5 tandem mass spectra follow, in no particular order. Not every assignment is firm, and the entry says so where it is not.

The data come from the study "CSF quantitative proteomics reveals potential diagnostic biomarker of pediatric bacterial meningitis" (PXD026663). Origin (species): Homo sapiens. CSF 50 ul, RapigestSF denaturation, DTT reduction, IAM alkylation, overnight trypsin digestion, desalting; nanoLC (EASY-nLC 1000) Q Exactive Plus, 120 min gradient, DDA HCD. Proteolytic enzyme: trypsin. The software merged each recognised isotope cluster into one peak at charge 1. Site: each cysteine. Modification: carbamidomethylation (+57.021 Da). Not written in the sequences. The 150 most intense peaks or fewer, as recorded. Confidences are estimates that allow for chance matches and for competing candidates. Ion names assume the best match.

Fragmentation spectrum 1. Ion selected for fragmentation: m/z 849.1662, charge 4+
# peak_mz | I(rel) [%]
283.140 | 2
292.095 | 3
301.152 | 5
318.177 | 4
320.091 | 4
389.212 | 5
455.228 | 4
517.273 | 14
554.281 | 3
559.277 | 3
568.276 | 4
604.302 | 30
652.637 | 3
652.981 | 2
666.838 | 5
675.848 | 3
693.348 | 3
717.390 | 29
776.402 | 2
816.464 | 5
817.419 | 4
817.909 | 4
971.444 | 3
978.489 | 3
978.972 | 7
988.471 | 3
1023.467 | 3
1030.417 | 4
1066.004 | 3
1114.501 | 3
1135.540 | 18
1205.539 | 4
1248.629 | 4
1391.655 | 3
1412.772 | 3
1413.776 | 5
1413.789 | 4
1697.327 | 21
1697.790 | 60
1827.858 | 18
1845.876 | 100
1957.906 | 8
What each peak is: 301.152 y3-NH3 | 318.177 y3 | 389.212 y4 | 455.228 internal PDGGK | 517.273 y6 | 559.277 b9-H2O²⁺ | 568.276 b9²⁺ | 604.302 y7 | 666.838 b11-NH3²⁺ | 717.390 y8 | 776.402 b6 | 816.464 y9 | 978.972 y20-NH3²⁺ | 1135.540 b9 | 1248.629 b10 | 1391.655 y14 | 1697.327 p²⁺ | 1827.858 y19-H2O | 1845.876 y19
ID: IAYKNWETEITAQPDGGKTENCAVLSGAANGK - very likely

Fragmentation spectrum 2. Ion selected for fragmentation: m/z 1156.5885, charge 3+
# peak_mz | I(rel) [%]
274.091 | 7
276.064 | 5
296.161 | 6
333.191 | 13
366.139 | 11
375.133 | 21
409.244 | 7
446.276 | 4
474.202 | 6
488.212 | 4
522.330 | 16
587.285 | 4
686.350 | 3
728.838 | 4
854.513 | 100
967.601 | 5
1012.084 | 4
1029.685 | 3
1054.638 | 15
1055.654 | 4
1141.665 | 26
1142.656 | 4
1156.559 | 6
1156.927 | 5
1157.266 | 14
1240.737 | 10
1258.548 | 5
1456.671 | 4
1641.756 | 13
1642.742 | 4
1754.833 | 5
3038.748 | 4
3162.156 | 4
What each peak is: 276.064 internal CD | 296.161 internal PTP | 333.191 y2 | 375.133 internal VCD | 409.244 internal LPPT | 446.276 y3 | 474.202 internal VCDV | 522.330 internal PPTII | 854.513 y7 | 967.601 y8 | 1054.638 y9 | 1141.665 y10 | 1240.737 y11 | 1641.756 b15 | 1754.833 b16
ID: NAPTPQEFREGEDAVIVCDVVSSLPPTIIWK - very likely

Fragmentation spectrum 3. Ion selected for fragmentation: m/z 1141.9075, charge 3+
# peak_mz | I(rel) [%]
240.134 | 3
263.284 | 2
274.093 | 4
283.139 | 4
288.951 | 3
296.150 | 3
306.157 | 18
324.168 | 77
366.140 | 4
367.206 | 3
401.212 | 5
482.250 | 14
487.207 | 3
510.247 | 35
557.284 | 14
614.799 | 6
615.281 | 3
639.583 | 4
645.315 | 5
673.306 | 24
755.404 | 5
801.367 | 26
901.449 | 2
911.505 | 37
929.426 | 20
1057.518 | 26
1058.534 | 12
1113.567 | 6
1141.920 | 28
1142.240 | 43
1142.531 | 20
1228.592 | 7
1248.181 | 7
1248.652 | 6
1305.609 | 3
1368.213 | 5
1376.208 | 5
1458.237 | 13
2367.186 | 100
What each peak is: 283.139 internal PGQ | 306.157 b3-H2O | 324.168 b3 | 401.212 y3 | 482.250 a4 | 487.207 internal HWY | 510.247 b4 | 557.284 y10²⁺ | 614.799 y11²⁺ | 645.315 a5 | 673.306 b5 | 755.404 y7 | 801.367 b6 | 911.505 y8 | 929.426 b7 | 1057.518 b8 | 1113.567 y10 | 1228.592 y11 | 1376.208 y25²⁺ | 2367.186 y22
ID: SVHWYQQKPGQAPVLVVYDDSDRPSGIPER - very likely

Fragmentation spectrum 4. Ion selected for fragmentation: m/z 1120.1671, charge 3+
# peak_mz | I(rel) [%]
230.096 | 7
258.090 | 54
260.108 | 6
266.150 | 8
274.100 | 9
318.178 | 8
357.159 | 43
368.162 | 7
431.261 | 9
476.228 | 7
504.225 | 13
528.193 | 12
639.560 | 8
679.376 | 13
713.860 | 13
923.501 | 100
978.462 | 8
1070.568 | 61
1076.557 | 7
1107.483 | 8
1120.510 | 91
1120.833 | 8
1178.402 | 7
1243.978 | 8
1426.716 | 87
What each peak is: 230.096 internal CP-CO | 258.090 internal CP | 260.108 internal CV | 318.178 y3 | 357.159 internal PCV | 368.162 b3 | 431.261 y4 | 504.225 internal PCVF | 528.193 b4 | 679.376 y6 | 713.860 y12²⁺ | 923.501 y8 | 1070.568 y9 | 1426.716 y12
ID: YGFCPETAM(ox)STVGGNSEGAPCVFPFTFLGNK - very likely

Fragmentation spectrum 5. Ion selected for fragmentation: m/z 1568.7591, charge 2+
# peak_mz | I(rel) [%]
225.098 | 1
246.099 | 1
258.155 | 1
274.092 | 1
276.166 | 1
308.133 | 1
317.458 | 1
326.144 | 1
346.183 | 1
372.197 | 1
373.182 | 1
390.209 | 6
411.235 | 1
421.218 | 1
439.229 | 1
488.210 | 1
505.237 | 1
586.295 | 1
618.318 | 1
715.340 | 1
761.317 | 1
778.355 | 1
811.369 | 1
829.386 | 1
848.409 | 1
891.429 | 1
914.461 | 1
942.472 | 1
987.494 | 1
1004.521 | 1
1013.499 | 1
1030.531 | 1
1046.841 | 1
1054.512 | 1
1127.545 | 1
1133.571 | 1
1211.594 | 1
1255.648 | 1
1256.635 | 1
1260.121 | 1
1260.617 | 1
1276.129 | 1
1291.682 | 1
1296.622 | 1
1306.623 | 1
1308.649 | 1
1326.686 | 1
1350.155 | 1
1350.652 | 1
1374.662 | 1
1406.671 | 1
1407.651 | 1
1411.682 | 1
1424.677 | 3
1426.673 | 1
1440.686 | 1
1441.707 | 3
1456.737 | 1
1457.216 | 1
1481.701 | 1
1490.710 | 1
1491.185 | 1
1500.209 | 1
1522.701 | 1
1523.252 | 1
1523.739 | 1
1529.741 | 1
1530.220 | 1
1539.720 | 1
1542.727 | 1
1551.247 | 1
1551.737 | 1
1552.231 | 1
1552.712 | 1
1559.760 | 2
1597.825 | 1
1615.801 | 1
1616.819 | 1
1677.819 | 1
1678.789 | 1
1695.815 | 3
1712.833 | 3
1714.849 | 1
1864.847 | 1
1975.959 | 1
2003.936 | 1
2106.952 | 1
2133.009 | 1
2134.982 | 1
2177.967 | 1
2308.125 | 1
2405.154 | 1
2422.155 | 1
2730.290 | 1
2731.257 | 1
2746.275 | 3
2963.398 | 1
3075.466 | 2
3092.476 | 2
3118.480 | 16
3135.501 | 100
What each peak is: 225.098 b2 | 258.155 y2-H2O | 276.166 y2 | 308.133 b3-H2O | 326.144 b3 | 372.197 y3-H2O | 373.182 y3-NH3 | 390.209 y3 | 411.235 a4 | 421.218 b4-H2O | 439.229 b4 | 488.210 y4-NH3 | 505.237 y4 | 586.295 b5 | 618.318 y5 | 715.340 b6 | 761.317 y6-NH3 | 778.355 y6 | 811.369 b7-H2O | 829.386 b7 | 848.409 y13²⁺ | 891.429 y7 | 942.472 b8 | 987.494 y8-NH3 | 1004.521 y8 | 1013.499 b9 | 1127.545 b10 | 1133.571 y9 | 1211.594 y20²⁺ | 1255.648 b11 | 1276.129 y21²⁺ | 1296.622 y10 | 1326.686 b12 | 1406.671 y11-H2O | 1407.651 y11-NH3 | 1424.677 y11 | 1441.707 b13 | 1481.701 b25²⁺ | 1522.701 y12-NH3 | 1539.720 y12 | 1559.760 p-H2O²⁺ | 1597.825 b14 | 1677.819 y13-H2O | 1678.789 y13-NH3 | 1695.815 y13 | 1712.833 b15 | 1864.847 y15-NH3 | 1975.959 a17 | 2003.936 b17 | 2133.009 b18 | 2308.125 y19 | 2405.154 y20-NH3 | 2422.155 y20 | 2730.290 b23-NH3
ID: HSTIFENLANKADRDQYELLCLDNTR - toss-up